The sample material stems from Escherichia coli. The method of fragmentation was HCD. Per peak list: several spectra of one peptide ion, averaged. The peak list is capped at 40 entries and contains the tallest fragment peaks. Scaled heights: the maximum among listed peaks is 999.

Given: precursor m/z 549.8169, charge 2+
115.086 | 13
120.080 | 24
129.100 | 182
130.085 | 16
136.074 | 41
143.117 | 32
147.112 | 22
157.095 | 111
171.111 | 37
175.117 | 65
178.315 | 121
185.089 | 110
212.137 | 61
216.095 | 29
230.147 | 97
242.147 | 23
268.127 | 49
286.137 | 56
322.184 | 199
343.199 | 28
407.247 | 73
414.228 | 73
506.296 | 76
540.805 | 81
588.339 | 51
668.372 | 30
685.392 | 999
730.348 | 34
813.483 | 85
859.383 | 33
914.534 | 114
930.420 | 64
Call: SPTKPLATQR
How sure: 0.99
PTMs: none
Molecular formula: C47H83N15O15
Calculated mass: 1097.6193 Da
Explained intensity: 71%
Cleavages seen: 6 of 9
Source protein: NADP-dependent malic enzyme (maeB, P76558)
Position in protein: 24-33
Order not shown by the fragments: L6-Q9
Peak identities:
| m/z | ion |
|---|---|
| 157.095 | a(2) |
| 175.117 | y(1) |
| 185.089 | b(2) |
| 212.137 | internal TK-H2O |
| 230.147 | internal TK |
| 268.127 | b(3)-H2O |
| 286.137 | b(3) |
| 343.199 | y(6)++ |
| 407.247 | y(7)++ |
| 414.228 | b(4) |
| 506.296 | y(9)++ |
| 540.805 | p-H2O++ |
| 588.339 | y(5) |
| 668.372 | y(6)-NH3 |
| 685.392 | y(6) |
| 813.483 | y(7) |
| 914.534 | y(8) |